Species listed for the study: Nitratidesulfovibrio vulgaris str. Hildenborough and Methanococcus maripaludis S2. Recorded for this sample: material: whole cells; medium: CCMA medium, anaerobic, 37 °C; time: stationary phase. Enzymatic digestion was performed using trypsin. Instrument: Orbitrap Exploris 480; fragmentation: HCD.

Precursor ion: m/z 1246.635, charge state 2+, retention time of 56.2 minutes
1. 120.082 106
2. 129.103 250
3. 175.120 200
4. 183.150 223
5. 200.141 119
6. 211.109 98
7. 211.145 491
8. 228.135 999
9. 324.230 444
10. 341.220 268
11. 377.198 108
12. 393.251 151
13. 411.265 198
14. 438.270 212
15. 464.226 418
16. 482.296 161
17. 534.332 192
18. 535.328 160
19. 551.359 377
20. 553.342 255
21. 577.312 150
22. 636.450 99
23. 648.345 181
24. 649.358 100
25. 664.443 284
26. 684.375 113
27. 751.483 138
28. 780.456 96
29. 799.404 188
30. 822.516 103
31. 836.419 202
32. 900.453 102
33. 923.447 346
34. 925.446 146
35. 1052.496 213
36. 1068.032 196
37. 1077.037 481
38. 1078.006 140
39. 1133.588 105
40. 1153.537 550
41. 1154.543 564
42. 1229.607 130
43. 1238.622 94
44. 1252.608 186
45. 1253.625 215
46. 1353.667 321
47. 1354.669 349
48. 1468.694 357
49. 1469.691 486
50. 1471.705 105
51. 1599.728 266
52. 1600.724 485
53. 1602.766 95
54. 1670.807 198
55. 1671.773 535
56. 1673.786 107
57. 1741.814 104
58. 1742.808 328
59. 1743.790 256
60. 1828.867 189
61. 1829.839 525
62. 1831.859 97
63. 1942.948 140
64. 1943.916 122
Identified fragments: b2 at 228.135, y11 13C at 1154.543, y11 at 1153.537, IP internal at 211.145, y14 13C at 1469.691, y15 13C at 1600.724, IPL internal at 324.230, y4 at 464.226, b5 at 551.359, y14 at 1468.694, y13 13C at 1354.669, y9 at 923.447, y13 at 1353.667, b6 at 664.443, b3 at 341.220, y15 at 1599.728, PLLSAA internal at 553.342, IP-CO internal at 183.150, y10 at 1052.496, b4 at 438.270, y8 at 836.419, y1 at 175.120, PLLS internal at 411.265, y21-NH3²⁺ at 1068.032, b5-NH3 at 534.332, y18 at 1828.867, y12 at 1252.608, y6 at 648.345, y5 at 577.312, b7 at 751.483, a2 at 200.141, y3 at 377.198, y17 at 1741.814, b8 at 822.516, a6 at 636.450, b2-NH3 at 211.109
Proposed sequence: LNIPLLSAAMDTVTESGMAISMAR (99%)
Bonds covered: 20 of 23
Source protein: Inosine-5'-monophosphate dehydrogenase (guaB, Q72D85)
Protein's organism: Nitratidesulfovibrio vulgaris
Measured neutral mass: 2491.255 Da